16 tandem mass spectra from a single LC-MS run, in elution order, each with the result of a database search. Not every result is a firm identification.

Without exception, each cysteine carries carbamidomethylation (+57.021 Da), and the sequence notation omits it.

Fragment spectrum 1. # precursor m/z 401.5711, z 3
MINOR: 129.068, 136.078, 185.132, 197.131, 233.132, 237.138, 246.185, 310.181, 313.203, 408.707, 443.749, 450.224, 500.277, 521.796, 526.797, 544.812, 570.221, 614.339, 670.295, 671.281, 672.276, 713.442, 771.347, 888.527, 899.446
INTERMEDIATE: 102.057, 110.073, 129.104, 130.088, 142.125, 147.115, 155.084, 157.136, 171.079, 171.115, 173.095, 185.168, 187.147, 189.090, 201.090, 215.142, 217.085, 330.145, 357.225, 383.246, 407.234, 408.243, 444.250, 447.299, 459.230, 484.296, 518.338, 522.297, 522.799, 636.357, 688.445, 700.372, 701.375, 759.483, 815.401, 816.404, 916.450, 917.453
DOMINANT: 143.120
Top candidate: IAEEAGLATAKK isolated at M+1
Confidence in the match: 0.90
Could also be: none
Fragment matches: y1-18 = 129.104; y1 = 147.115; y1-17 = 130.088; a2 = 157.136; y5 = 518.338; y7 = 688.445; y4 = 447.299; y8 = 759.483; Imm-E = 102.057; b2 = 185.132; y9 = 888.527; y11^2 = 544.812

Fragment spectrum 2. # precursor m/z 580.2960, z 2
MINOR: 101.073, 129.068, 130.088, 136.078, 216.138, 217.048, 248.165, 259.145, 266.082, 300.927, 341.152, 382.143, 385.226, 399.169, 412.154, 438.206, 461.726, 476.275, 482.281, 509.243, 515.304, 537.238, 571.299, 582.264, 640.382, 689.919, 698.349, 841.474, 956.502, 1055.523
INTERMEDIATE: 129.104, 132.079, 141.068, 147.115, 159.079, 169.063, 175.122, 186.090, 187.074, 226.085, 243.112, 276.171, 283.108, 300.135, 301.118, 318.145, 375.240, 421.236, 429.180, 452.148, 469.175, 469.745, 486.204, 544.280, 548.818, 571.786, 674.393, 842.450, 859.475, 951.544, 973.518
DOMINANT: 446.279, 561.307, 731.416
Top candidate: DANQGIN[+0.9840]AVTR
Confidence in the match: 0.99
Could also be: none
Fragment matches: y5 = 561.307; y7 = 731.416; y4 = 446.279; b2 = 187.074; a2 = 159.079; y6 = 674.393; internal-AN = 186.090; internal-NQ = 243.112; y3 = 375.240; b3 = 301.118; y2 = 276.171; y8 = 859.475; y1 = 175.122; y8-17 = 842.450; b5 = 486.204; internal-NQG = 300.135; b4 = 429.180; b3-18 = 283.108; b5-17 = 469.175; b2-18 = 169.063; y5-17 = 544.280; y9 = 973.518; y8-18^2 = 421.236; precursor-17^2 = 571.786; y2-17 = 259.145; y9-17 = 956.502; b4-17 = 412.154; b6-17 = 582.264; Imm-Q = 101.073

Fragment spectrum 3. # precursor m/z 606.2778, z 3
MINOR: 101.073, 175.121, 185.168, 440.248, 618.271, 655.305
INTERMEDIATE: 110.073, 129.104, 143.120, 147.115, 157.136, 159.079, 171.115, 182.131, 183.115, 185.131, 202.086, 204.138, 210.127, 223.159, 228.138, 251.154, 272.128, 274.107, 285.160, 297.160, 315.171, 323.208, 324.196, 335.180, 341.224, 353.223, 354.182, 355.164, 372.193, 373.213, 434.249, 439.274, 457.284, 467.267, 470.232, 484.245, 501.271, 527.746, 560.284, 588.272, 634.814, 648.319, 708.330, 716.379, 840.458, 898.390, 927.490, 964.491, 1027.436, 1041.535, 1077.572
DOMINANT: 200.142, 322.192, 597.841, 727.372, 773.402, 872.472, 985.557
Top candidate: TGDQM[+15.9949]TLDGPHPGGDFR
Confidence in the match: 0.90
Could also be: none
Fragment matches: y2 = 322.192; y6 = 648.319; y9^2 = 470.232; Imm-H = 110.073; y12^2 = 634.814; b2 = 159.079; y10^2 = 527.746; b3 = 274.107; y13^2 = 708.330; Imm-Q = 101.073; y1 = 175.121

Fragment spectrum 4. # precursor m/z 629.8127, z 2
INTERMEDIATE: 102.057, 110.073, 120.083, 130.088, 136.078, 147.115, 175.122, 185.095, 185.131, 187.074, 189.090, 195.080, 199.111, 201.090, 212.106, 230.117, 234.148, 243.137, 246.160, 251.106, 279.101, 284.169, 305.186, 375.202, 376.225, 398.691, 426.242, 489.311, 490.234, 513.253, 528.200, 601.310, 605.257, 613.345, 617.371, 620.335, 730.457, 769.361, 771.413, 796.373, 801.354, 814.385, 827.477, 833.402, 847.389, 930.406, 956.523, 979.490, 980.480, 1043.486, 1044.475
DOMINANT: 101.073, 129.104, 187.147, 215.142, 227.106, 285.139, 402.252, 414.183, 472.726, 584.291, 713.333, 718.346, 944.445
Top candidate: TLIEYM[+15.9949]TENK isolated at M+1
Confidence in the match: 0.55
Could also be: none
Fragment matches: a2 = 187.147; b2 = 215.142; y1-18 = 129.104; y1 = 147.115; Imm-E = 102.057; b5 = 620.335; y7 = 930.406; y8 = 1043.486; Imm-Y = 136.078; y6 = 801.354; y1-17 = 130.088; y8-64 = 979.490

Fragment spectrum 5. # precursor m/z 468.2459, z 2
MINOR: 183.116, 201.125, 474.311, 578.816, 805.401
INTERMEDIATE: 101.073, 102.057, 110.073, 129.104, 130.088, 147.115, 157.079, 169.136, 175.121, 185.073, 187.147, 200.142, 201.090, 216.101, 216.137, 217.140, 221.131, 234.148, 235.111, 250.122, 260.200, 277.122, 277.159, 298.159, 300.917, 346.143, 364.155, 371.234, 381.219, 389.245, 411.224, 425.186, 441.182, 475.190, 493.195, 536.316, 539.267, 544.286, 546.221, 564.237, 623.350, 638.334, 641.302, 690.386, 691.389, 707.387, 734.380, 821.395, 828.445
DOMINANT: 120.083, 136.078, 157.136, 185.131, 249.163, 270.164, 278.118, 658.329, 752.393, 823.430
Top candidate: LYNYFSK isolated at M+1
Confidence in the match: 0.99
Could also be: none
Fragment matches: Imm-Y = 136.078; a2 = 249.163; y5 = 658.329; Imm-F = 120.083; y6 = 821.395; y3 = 381.219; y1 = 147.115; y2 = 234.148; y1-18 = 129.104; y4 = 544.286; internal-NYF = 425.186; internal-YNY = 441.182; y1-17 = 130.088; b2 = 277.159; y5-17 = 641.302; y2-18 = 216.137

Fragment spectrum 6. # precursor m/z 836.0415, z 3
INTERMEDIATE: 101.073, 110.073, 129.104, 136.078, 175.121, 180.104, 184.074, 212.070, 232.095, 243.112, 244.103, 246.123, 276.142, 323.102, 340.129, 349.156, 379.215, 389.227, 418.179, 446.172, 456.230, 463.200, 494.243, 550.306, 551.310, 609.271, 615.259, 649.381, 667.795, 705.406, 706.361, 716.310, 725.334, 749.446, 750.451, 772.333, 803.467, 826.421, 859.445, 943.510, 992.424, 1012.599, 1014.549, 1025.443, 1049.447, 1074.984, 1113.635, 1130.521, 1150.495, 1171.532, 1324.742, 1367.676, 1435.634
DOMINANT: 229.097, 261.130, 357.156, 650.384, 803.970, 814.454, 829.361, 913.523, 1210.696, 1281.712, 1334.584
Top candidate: NNQVSDQHFTPSTGYGYDDFGR isolated at M+1
Confidence in the match: 0.99
Could also be: none
Fragment matches: y12 = 1334.584; y7 = 829.361; b3 = 357.156; b2 = 229.097; y9 = 1049.447; y3 = 379.215; y12^2 = 667.795; Imm-Y = 136.078; b2-17 = 212.070; Imm-Q = 101.073; b3-17 = 340.129; y18^2 = 1025.443; y19^2 = 1074.984; y4 = 494.243; y8 = 992.424; y13 = 1435.634; y10 = 1150.495; b4 = 456.230; y1 = 175.121; y5 = 609.271; b10 = 1171.532; y6 = 772.333; Imm-H = 110.073

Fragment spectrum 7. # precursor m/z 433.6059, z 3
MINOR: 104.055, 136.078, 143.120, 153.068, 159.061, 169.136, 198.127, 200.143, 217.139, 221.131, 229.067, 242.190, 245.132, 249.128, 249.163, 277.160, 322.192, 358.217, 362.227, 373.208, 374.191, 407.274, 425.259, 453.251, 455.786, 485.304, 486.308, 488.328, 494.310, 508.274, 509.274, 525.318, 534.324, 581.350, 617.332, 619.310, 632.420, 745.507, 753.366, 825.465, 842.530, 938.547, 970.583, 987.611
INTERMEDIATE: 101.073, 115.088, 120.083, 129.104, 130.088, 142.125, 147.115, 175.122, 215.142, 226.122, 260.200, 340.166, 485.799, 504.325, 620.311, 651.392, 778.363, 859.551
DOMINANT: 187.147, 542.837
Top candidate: TIPQNLKPFLK
Confidence in the match: 0.99
Could also be: none
Fragment matches: a2 = 187.147; y9^2 = 542.837; y4 = 504.325; internal-PQ = 226.122; y1-18 = 129.104; b2 = 215.142; Imm-Q = 101.073; y7 = 859.551; y1 = 147.115; internal-PQN = 340.166; Imm-F = 120.083; y1-17 = 130.088; y8-17^2 = 485.799; y2 = 260.200; internal-PQ-28 = 198.127; internal-IPQN = 453.251; y9^3 = 362.227; y8^2 = 494.310; internal-PF = 245.132; y5 = 632.420; internal-PF-28 = 217.139; internal-PFL = 358.217; y8 = 987.611; y9-17^2 = 534.324; y6 = 745.507; internal-PQNLK = 581.350; y8-17 = 970.583; y3 = 407.274; y2-18 = 242.190; y7-17 = 842.530

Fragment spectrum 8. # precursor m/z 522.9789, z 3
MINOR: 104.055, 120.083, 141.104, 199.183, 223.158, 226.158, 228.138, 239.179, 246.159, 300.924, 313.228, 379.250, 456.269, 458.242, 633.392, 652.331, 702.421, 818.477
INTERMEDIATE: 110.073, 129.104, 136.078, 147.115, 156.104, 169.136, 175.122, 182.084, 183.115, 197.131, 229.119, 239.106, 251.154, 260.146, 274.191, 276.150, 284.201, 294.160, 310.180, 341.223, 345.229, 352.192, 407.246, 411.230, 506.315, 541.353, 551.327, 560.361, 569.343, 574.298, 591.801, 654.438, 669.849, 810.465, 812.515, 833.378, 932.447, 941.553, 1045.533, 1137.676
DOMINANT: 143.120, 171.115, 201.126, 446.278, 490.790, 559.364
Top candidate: not identified

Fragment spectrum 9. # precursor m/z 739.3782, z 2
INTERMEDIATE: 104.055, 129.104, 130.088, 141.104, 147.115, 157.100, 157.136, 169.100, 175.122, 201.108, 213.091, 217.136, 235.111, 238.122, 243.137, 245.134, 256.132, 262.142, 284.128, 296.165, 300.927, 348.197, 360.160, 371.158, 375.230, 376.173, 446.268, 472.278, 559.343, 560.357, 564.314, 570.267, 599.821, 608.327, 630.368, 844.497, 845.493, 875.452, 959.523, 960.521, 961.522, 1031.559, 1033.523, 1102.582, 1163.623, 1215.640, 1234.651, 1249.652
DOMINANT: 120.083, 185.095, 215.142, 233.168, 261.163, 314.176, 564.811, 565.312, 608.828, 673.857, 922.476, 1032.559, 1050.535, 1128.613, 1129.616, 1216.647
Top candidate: MPFGGINMANNALK
Confidence in the match: 0.90
Could also be: none
Fragment matches: Imm-F = 120.083; y13^2 = 673.857; y1 = 147.115; y11 = 1102.582; Imm-M = 104.055; y8 = 875.452; y12 = 1249.652; b3 = 376.173; y1-18 = 129.104; y1-17 = 130.088; a2 = 201.108; y6 = 630.368

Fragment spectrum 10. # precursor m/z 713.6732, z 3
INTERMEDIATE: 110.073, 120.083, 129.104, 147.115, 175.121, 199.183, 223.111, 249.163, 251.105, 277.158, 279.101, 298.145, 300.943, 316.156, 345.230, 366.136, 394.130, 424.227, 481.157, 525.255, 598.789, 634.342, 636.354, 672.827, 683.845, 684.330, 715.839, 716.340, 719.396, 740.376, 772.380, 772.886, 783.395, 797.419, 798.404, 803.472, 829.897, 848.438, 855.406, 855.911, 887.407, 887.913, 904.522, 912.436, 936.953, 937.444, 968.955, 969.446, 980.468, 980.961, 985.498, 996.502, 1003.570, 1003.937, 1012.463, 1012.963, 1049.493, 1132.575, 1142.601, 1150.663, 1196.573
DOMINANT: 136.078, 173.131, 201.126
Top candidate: ISYDDLSFFHEM[+15.9949]GAYGIR isolated at M+2
Confidence in the match: 0.99
Could also be: none
Fragment matches: Imm-Y = 136.078; a2 = 173.131; b2 = 201.126; y17^2+i = 1012.963; y12^2+i = 716.340; internal-SY-28 = 223.111; y15^2+i = 887.913; Imm-F = 120.083; internal-YDD = 394.130; y9 = 1049.493; y9-64 = 985.498; y12^2 = 715.839; y14^2 = 829.897; y1 = 175.121; y13^2+i = 772.886; y17^2 = 1012.463; y15^2 = 887.407; y9^2 = 525.255; internal-SY = 251.105; y8 = 912.436; y15-64^2+i = 855.911; y13^2 = 772.380; internal-DLS = 316.156; y8-64 = 848.438; y7-64 = 719.396; y6 = 636.354; y10 = 1196.573; y10^2 = 598.789; y16^2 = 968.955; internal-YD = 279.101; internal-DLS-18 = 298.145; y15-64^2 = 855.406; y10-64 = 1132.575; y7 = 783.395; Imm-H = 110.073; internal-SYD = 366.136; y3 = 345.230; y17-17^2 = 1003.937

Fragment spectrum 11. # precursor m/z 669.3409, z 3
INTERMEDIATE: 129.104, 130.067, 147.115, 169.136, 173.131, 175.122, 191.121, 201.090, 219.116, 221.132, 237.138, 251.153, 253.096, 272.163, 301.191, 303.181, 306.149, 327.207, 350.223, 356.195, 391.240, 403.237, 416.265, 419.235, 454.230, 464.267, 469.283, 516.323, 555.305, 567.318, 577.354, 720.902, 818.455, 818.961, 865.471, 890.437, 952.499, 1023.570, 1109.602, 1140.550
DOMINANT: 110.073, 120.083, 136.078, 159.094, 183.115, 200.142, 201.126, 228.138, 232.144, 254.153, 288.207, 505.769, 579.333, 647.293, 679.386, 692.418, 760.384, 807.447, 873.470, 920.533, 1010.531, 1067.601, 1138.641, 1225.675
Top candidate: KFGLAEEDYSWYLDLR isolated at M+1
Confidence in the match: 0.99
Could also be: none
Fragment matches: Imm-Y = 136.078; y2 = 288.207; y5 = 679.386; Imm-W = 159.094; Imm-F = 120.083; y4 = 516.323; y1 = 175.122; y6 = 865.471; b8 = 890.437; y7 = 952.499; y3 = 403.237; b10 = 1140.550

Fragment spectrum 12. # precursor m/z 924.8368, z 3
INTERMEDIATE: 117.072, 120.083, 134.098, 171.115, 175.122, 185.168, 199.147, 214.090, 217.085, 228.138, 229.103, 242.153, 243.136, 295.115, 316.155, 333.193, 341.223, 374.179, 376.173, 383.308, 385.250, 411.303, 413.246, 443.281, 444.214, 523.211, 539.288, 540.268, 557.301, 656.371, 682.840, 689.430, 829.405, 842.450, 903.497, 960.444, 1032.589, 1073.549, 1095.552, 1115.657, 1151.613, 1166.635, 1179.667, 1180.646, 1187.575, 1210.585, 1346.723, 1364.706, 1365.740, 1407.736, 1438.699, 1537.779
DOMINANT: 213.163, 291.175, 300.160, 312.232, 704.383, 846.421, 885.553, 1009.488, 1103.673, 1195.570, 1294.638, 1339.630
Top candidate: LGEIITPHGTFPTPMFM[+15.9949]PVGTLATVK isolated at M+1
Confidence in the match: 0.90
Could also be: none
Fragment matches: y9 = 885.553; b3 = 300.160; y13^2 = 704.383; b4 = 413.246; y10 = 1032.589; b13-18 = 1346.723; y7 = 689.430; internal-PMFM[+15.9949] = 523.211; b11 = 1166.635; y9^2 = 443.281; Imm-F = 120.083; b2 = 171.115; y11 = 1179.667; internal-PHGTF = 540.268; a4 = 385.250; internal-PMF = 376.173; y11-64 = 1115.657

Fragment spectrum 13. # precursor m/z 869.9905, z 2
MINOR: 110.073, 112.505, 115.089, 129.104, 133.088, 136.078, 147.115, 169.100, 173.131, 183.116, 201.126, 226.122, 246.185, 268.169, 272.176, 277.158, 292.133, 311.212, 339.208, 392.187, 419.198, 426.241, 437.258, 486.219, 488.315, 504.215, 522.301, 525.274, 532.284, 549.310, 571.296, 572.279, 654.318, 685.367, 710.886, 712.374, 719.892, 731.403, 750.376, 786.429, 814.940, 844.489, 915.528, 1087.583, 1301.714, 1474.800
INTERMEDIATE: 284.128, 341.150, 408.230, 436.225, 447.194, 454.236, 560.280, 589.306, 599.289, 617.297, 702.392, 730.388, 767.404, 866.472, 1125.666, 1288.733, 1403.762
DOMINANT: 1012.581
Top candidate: TVVHTILTEAYSYLK isolated at M+1
Confidence in the match: 0.60
Could also be: none
Fragment matches: Imm-Y = 136.078; y1 = 147.115; b2-18 = 183.116; Imm-H = 110.073; b2 = 201.126; y11 = 1301.714; y12^2 = 719.892; y1-18 = 129.104; a2 = 173.131; y9 = 1087.583; b4 = 437.258; y12-18^2 = 710.886

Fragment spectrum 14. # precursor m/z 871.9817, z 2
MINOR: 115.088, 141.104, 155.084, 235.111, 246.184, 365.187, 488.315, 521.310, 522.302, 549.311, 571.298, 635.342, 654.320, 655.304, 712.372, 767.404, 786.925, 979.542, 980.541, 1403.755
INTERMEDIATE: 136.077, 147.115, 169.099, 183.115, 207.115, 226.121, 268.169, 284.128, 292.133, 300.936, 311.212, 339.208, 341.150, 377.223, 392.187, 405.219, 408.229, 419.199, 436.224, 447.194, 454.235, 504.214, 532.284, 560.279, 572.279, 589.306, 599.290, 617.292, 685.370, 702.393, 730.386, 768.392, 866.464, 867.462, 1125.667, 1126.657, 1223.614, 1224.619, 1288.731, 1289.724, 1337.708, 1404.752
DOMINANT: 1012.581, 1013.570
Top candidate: IGPADYIPALN[+0.9840]EELVK
Confidence in the match: 0.60
Could also be: IGPADYIPALNEELVK isolated at M+1 (0.30)
Deamidation and a 13C precursor both add about 1 Da.
Fragment matches, assuming the first: y9 = 1013.570; internal-GPAD = 341.150; internal-PAD = 284.128; b5-18 = 436.224; internal-PADY = 447.194; b6 = 617.292; y10 = 1126.657; b5 = 454.235; b7 = 730.386; y11 = 1289.724; internal-PADYI = 560.279; y12 = 1404.752; a6 = 589.306; Imm-Y = 136.077; a4 = 311.212; b6-18 = 599.290; internal-GPA = 226.121; a7 = 702.393; y1 = 147.115; b3 = 268.169; b4 = 339.208; internal-DYI = 392.187; internal-PALN[+0.9840]EE = 655.304; b7-18 = 712.372; y4 = 488.315; y14^2 = 786.925; y2 = 246.184

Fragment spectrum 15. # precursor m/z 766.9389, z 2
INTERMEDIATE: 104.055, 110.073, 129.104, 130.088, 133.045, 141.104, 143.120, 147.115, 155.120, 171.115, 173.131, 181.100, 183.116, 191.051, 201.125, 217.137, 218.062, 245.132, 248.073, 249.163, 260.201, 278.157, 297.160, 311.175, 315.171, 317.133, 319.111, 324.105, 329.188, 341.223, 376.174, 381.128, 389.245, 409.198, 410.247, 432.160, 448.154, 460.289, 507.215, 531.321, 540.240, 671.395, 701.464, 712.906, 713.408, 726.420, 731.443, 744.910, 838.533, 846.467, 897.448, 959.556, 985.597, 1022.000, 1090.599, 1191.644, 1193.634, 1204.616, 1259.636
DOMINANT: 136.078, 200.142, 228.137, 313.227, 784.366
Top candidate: IGGITMLDSIAALEK isolated at M+1
Confidence in the match: 0.98
Could also be: none
Fragment matches: a3 = 200.142; b3 = 228.137; a4 = 313.227; y11 = 1191.644; y1 = 147.115; y1-18 = 129.104; y9 = 959.556; y8 = 846.467; a2 = 143.120; b2 = 171.115; y10 = 1090.599; y5 = 531.321; y1-17 = 130.088; y7 = 731.443; internal-GGIT = 329.188; Imm-M = 104.055; b4 = 341.223; y3 = 389.245

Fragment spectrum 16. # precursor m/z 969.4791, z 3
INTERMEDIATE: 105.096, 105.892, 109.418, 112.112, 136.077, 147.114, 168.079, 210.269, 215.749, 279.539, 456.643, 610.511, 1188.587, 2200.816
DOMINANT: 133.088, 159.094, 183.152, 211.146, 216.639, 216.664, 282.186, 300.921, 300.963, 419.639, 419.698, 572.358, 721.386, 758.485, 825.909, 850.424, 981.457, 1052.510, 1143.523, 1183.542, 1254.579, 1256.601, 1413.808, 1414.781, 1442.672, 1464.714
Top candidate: GIGSSHTPENYIWPIAMAMEGLTTSDK
Confidence in the match: 0.85
Could also be: none
Fragment matches: y14 = 1464.714; Imm-W = 159.094; b12 = 1256.601; y9 = 981.457; y12 = 1254.579; internal-PI = 211.146; y8 = 850.424; internal-PI-28 = 183.152; b13 = 1442.672; internal-PIA = 282.186; y11 = 1183.542; b11 = 1143.523; y10 = 1052.510; y7 = 721.386; y15^2 = 825.909; y1 = 147.114; Imm-Y = 136.077

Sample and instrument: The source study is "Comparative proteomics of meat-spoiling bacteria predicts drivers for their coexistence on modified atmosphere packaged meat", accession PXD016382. The sample: material: bacterial cells; medium: meat simulation medium; time: exponential growth phase. Protease for the digest: trypsin. Fragmentation: HCD; instrument: Q Exactive HF-X.